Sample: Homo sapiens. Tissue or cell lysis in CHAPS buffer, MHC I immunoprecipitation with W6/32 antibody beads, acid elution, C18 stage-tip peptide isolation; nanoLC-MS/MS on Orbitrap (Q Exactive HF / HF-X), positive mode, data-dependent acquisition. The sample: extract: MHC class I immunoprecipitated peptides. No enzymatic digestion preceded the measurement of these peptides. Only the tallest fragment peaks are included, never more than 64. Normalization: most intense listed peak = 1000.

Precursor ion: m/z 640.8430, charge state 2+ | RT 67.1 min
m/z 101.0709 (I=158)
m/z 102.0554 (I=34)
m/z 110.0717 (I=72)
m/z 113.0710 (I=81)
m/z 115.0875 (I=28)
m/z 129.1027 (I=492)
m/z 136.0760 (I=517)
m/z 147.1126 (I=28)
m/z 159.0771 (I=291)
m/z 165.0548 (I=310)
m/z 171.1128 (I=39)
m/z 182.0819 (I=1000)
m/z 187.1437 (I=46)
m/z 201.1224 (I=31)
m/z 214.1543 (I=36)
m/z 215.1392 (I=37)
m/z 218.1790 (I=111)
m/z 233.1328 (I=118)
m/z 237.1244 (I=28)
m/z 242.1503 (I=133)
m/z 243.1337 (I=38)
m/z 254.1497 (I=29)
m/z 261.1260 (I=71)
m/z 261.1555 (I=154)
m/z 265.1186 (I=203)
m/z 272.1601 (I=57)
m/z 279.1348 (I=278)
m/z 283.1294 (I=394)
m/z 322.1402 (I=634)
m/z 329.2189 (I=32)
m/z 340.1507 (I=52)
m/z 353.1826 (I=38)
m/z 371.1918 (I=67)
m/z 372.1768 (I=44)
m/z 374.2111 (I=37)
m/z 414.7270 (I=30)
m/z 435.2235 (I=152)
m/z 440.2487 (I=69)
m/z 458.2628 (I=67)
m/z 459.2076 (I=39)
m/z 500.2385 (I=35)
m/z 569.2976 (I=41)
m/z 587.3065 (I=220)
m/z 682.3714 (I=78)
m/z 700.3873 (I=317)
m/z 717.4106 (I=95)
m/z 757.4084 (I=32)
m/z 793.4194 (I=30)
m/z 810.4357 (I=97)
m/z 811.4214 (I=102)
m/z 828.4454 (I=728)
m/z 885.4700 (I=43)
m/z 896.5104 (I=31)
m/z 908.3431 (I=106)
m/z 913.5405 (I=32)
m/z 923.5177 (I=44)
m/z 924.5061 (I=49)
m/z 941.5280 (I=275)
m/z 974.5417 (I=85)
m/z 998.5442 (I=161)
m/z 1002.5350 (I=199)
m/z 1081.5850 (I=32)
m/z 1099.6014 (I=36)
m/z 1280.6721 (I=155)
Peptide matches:
* KSLEELQIGTY 0.99
Explained intensity: 73%
Bond coverage: 8 of 10
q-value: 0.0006
Precursor neutral mass: 1279.671 Da
Peak identities: {"182.08": "y1 +Y", "283.13": "y2 +T", "340.15": "y3 +G", "329.22": "b3 +KSL", "458.26": "b4 +E", "587.31": "b5 +E", "700.39": "b6 +L", "828.45": "b7 +Q", "414.73": "b7++", "941.53": "b8 +I", "998.54": "b9 +G", "1099.60": "b10 +T", "265.12": "y2-H2O", "322.14": "y3-H2O", "435.22": "y4-H2O", "440.25": "b4-H2O", "569.30": "b5-H2O", "682.37": "b6-H2O", "810.44": "b7-H2O", "811.42": "b7-NH3", "923.52": "b8-H2O", "924.51": "b8-NH3", "1081.59": "b10-H2O", "913.54": "a8", "1280.67": "prec", "159.08": "internal GT", "171.11": "internal IG", "201.12": "internal SL", "214.15": "internal LQ-CO", "215.14": "internal LE-CO", "242.15": "internal LQ", "243.13": "internal LE", "254.15": "internal IGT-H2O", "272.16": "internal IGT", "353.18": "internal ELQ-H2O", "371.19": "internal ELQ", "372.18": "internal LEE", "459.21": "internal SLEE", "500.24": "internal EELQ", "101.07": "Q immonium", "102.06": "E immonium", "136.08": "Y immonium"}